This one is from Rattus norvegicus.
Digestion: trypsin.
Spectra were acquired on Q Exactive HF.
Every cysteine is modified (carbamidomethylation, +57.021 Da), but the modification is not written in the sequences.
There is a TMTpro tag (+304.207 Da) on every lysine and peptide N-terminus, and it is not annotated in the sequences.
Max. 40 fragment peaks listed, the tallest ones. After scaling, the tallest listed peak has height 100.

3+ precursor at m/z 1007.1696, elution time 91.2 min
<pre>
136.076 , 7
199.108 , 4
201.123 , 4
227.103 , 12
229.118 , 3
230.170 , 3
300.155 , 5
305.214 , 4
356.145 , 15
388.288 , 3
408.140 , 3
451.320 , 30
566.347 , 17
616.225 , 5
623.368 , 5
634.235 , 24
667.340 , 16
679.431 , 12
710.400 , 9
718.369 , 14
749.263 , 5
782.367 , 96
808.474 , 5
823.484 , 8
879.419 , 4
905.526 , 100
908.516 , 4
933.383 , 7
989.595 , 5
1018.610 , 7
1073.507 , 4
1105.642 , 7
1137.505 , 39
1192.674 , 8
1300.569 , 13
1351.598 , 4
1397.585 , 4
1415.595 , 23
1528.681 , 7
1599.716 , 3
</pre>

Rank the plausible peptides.
GM[+15.9949]SADPEEYDLADLSSLPEIDK
Confidence: confident
Other contenders: n/a

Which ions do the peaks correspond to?
136.08 → imm(Y)
199.11 → internal PE-CO
201.12 → internal LS
227.10 → internal PE
229.12 → internal DL
300.16 → internal DLA
305.21 → intact tag
356.15 → internal PEE
408.14 → internal EYD
451.32 → y(1)
566.35 → y(2)
634.24 → internal PEEYD
667.34 → b(4)
679.43 → y(3)
718.37 → b(5)-CH4SO
782.37 → b(5)
808.47 → y(4)
879.42 → b(6)
905.53 → y(5)
1018.61 → y(6)
1073.51 → b(8)-CH4SO
1105.64 → y(7)
1137.51 → b(8)
1192.67 → y(8)
1300.57 → b(9)
1351.60 → b(10)-CH4SO
1397.59 → b(10)-H2O
1415.60 → b(10)
1528.68 → b(11)
1599.72 → b(12)

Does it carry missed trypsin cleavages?
The peptide contains none.

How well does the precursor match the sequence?
Since the calculated m/z is 1007.1698, the error works out to -0.2 ppm.

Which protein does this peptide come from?
NADPH--cytochrome P450 reductase (Por, P00388), residues 109 to 130.

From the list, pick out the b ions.
b4, b5, b6, b8, b9, b10, b11 and b12.